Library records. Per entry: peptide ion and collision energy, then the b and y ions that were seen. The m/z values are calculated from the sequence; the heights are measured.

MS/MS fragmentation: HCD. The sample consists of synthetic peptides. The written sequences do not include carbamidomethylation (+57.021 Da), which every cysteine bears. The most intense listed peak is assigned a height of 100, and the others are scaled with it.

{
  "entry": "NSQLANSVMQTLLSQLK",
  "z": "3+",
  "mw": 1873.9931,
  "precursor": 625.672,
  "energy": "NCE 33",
  "m_z": [588.3715,475.2875,802.5033,1061.6023,701.4556,330.1408,930.5618,443.2249,715.3369,260.1969,202.0822,514.2620,147.1128,388.2554,628.3049,814.4053,1247.7028,1160.6708],
  "i": [100,97,94,76,61,52,43,34,31,25,22,21,17,15,14,13,4,4],
  "label": ["y5","y4","y7","y9","y6","b3","y8","b4","b7","y2","b2","b5","y1","y3","b6","b8","y11","y10"]
}

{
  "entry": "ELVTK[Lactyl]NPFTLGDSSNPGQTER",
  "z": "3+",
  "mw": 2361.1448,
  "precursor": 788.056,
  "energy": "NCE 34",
  "m_z": [687.3420,1147.4974,175.1190,243.1339,975.4490,801.3849,344.1747,1090.4760,757.4091,590.2892,888.4170,1361.6292,405.2092,342.2024,1260.5815,304.1616],
  "i": [100,53,52,30,25,23,20,18,17,15,15,11,9,9,6,6],
  "label": ["y6","y11","y1","b2","y9","y7","y6^2","y10","b6","y5","y8","y13","y3","b3","y12","y2"]
}

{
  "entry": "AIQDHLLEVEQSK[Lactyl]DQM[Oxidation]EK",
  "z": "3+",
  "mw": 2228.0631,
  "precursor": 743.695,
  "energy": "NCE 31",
  "m_z": [920.4836,953.4244,666.2763,1019.5520,791.4410,678.3569,147.1128,1148.5946,551.2494,565.2729,866.3924,423.1908,1081.4830,185.1284,574.8010,477.2159,460.7455,276.1554,1276.6532,1210.5256,433.6998,541.2451,510.2797,283.1401,1363.6852,313.1870,333.6418,428.2140,638.8303,1022.9782,1678.8282,1309.5940],
  "i": [100,70,53,44,42,40,37,37,30,29,25,24,22,22,20,17,14,11,11,10,10,10,9,7,6,5,4,3,3,2,1,1],
  "label": ["b8","y7","y5","b9","b7","b6","y1","b10","y4","b5","y6","y3","y8","b2","b10^2","y7^2","b8^2","y2","b11","y9","y6^2","y8^2","b9^2","b5^2","b12","b3","y5^2","b4","b11^2","y16^2","b14","y10"]
}

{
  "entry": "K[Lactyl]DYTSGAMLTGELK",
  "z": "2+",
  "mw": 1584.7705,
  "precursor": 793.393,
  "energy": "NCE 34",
  "m_z": [316.1503,1006.5237,479.2137,1107.5714,1270.6348,919.4918,547.3086,446.2609,660.3926,1385.6617,791.4332,260.1969,147.1128,862.4703,580.2613,389.2395,795.3519,724.3148,926.3924,720.3398,667.2933,1039.4764],
  "i": [100,78,62,60,48,46,44,33,27,25,25,19,12,12,6,4,4,3,2,1,1,1],
  "label": ["b2","y10","b3","y11","y12","y9","y5","y4","y6","y13","y7","y2","y1","y8","b4","y3","b7","b6","b8","b13^2","b5","b9"]
}

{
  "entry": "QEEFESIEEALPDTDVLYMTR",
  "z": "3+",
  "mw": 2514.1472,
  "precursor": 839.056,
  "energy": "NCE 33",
  "m_z": [1210.5773,998.4976,782.4229,1113.5245,570.2704,683.3545,750.2941,992.4207,605.7922,897.4499,863.3781,175.1190,407.2071,663.2620,387.1510,1121.4634,1323.6613,1192.5005,258.1085,276.1666,534.2195,1394.6985],
  "i": [100,22,18,12,11,10,8,8,8,6,6,5,5,5,5,5,5,4,4,3,2,2],
  "label": ["y10","y8","y6","y9","y4","y5","b6","b8","y10^2","y7","b7","y1","y3","b5","b3","b9","y11","b10","b2","y2","b4","y12"]
}

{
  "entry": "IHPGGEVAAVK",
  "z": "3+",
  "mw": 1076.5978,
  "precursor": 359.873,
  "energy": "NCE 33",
  "m_z": [251.1503,147.1128,388.2554,246.1812,317.2183,591.2885,462.2459,487.3239,244.1656,690.3569,405.2245,194.6314,730.4094,348.2030,296.1479,159.1128],
  "i": [100,83,81,54,40,34,21,13,10,6,3,2,2,2,2,1],
  "label": ["b2","y1","y4","y2","y3","b6","b5","y5","y5^2","b7","b4","y4^2","y8","b3","b6^2","y3^2"]
}

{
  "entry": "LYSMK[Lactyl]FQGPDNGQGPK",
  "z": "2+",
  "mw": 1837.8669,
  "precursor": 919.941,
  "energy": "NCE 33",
  "m_z": [869.4112,1144.5382,812.3897,600.3100,364.1867,277.1547,997.4697,301.1870,486.2671,1344.6543,1562.7268,244.1656,429.2456,1475.6947,695.3433,715.3369,495.2272,147.1128,842.4117],
  "i": [100,56,32,28,27,23,19,19,18,18,9,7,6,4,3,3,3,3,2],
  "label": ["y9","y11","y8","y6","b3","b2","y10","y3","y5","y12","y14","y2","y4","y13","b5","y7","b4","y1","b6"]
}

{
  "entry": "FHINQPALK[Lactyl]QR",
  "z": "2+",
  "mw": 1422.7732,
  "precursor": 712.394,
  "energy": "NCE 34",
  "m_z": [285.1346,1026.5691,784.4676,1139.6531,398.2187,175.1190,912.5261,638.8597,640.3202,512.2616,503.2936,303.1775,687.4148,616.3777,808.4100,1121.6102],
  "i": [100,64,63,62,33,17,13,8,7,7,6,6,4,3,1,1],
  "label": ["b2","y8","y6","y9","b3","y1","y7","y10^2","b5","b4","y3","y2","y5","y4","b7","b9"]
}

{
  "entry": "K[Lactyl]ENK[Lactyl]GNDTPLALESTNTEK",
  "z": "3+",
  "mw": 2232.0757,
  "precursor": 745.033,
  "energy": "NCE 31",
  "m_z": [808.3683,921.4524,1031.4640,679.3257,1202.6263,992.4895,147.1128,621.3041,713.3646,815.3893,330.1660,644.3250,701.3464,516.2357,930.4163,444.2089,377.2031,1105.5735,465.7118,408.1983,491.2460,564.7620,461.2298,276.1554,601.8168,795.3863,351.1768,709.8541,895.4443,1312.6379],
  "i": [100,94,93,92,78,74,73,50,47,45,40,39,37,37,32,31,24,24,24,23,22,21,19,15,13,13,9,5,4,4],
  "label": ["y7","y8","b8","y6","y11","y9","y1","b10^2","b12^2","b6","b2","b4","b5","b8^2","b7","b3","y3","y10","b7^2","b6^2","y4","b9^2","y8^2","y2","y11^2","y15^2","b5^2","y13^2","y16^2","b11"]
}

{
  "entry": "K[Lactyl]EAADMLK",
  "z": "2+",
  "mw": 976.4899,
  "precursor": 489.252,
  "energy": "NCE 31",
  "m_z": [648.3385,147.1128,777.3811,330.1660,577.3014,260.1969,401.2031,391.2374,587.2672,506.2643,718.3076,289.1544,416.1995,831.3917,324.6729],
  "i": [100,98,47,43,29,28,25,23,18,10,8,6,2,1,1],
  "label": ["y6","y1","y7","b2","y5","y2","b3","y3","b5","y4","b6","y5^2","b7^2","b7","y6^2"]
}

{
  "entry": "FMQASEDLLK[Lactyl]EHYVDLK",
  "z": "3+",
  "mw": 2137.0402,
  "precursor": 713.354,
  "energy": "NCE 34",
  "m_z": [260.1969,1103.5731,147.1128,903.4570,774.4145,1216.6572,375.2238,279.1162,637.3555,407.1747,866.4436,830.9250,722.8878,665.3743,474.2922,608.8323,1444.7682,1329.7413,478.2119,552.2902,930.4729,1660.8429,787.4091,1573.8108,1731.8800],
  "i": [100,47,42,36,32,29,26,23,22,19,19,13,13,12,12,11,10,9,7,6,6,5,4,3,3],
  "label": ["y2","y8","y1","y7","y6","y9","y3","b2","y5","b3","y14^2","y13^2","y11^2","y10^2","y4","y9^2","y11","y10","b4","y8^2","y15^2","y13","y12^2","y12","y14"]
}